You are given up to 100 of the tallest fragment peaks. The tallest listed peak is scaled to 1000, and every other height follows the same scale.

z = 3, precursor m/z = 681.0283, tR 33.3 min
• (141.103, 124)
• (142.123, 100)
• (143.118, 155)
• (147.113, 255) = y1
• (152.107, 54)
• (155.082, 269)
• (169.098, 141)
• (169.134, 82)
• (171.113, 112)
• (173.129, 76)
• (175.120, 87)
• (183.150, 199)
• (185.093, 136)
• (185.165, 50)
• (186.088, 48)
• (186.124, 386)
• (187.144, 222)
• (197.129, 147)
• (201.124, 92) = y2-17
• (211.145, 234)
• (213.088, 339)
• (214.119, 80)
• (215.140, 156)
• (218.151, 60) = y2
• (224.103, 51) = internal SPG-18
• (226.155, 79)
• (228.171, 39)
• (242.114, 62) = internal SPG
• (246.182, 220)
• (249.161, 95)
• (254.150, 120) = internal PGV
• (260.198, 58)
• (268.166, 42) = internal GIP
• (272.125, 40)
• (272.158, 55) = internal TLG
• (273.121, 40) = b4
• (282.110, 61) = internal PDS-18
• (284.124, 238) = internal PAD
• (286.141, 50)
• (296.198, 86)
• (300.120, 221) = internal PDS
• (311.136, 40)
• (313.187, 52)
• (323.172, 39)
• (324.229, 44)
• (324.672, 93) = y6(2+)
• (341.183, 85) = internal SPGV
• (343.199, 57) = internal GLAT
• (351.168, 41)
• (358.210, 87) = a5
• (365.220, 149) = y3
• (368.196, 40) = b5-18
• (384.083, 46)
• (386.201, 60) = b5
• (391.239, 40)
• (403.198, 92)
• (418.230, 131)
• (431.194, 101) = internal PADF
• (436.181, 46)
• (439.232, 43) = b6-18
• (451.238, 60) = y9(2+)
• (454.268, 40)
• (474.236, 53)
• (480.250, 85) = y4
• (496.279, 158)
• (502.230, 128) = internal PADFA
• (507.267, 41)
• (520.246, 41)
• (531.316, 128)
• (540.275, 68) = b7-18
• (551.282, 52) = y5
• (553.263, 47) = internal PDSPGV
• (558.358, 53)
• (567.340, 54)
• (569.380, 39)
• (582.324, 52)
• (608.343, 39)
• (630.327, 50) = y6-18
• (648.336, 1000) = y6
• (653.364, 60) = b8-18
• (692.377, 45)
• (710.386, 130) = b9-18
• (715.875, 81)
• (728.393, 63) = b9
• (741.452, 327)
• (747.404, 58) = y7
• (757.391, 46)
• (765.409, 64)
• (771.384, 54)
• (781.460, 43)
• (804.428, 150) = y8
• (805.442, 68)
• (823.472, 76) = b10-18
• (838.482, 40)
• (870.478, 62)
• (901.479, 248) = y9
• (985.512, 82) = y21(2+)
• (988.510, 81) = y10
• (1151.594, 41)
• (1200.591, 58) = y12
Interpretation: AGSGLATLGIPDSPGVPADFAK (confident, 99%)
Modified residues: none
Monoisotopic mass: 2040.0528 Da
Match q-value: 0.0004
Source protein: Glutamate-1-semialdehyde 2,1-aminomutase (hemL, A0A0K2GJ57)
Organism: Nitrospira moscoviensis
Neutral mass: 2040.063 Da
Order not shown by the fragments: G2-G4, A6-G9, P11-D12
Further peaks fit a co-eluting peptide: LTVVRPDGM(+15.99)ISLPLIGDVK (3+, m/z 680.39): b2 215.140, y2 246.182, y4 418.230, y5 531.316, b5 569.380, y7 741.452, b7 781.460, b8 838.482

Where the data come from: Organism(s): Nitrospira moscoviensis. Experimental condition: strain: M-1; genome: NZ_CP011801.1; material: cells; medium: NOB mineral salts medium with nitrite; setting: membrane bioreactor, steady state; extract: membrane protein fraction (DDM solubilised). Digestion protease: trypsin. The measurements were made on Q Exactive.